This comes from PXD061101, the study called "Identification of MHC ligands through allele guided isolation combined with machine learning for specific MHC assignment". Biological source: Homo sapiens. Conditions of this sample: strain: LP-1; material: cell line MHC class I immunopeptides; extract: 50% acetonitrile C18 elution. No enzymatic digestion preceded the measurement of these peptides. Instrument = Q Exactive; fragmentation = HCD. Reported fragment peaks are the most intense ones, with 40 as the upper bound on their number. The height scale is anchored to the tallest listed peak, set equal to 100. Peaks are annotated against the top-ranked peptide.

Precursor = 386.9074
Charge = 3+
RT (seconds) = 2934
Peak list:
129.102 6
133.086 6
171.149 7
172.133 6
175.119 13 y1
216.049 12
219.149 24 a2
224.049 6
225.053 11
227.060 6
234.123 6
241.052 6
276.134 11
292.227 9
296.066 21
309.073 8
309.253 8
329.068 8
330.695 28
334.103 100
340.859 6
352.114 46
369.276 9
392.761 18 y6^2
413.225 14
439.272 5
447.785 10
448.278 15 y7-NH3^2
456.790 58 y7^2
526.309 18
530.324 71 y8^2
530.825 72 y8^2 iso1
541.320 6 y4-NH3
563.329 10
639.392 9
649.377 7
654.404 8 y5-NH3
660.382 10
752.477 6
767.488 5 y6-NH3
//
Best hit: VFQILIRNR
Reliability: 0.99
Monoisotopic mass: 1157.7033 Da | Precursor neutral mass: 1157.700 Da | Residues the ladder does not order: I4-N8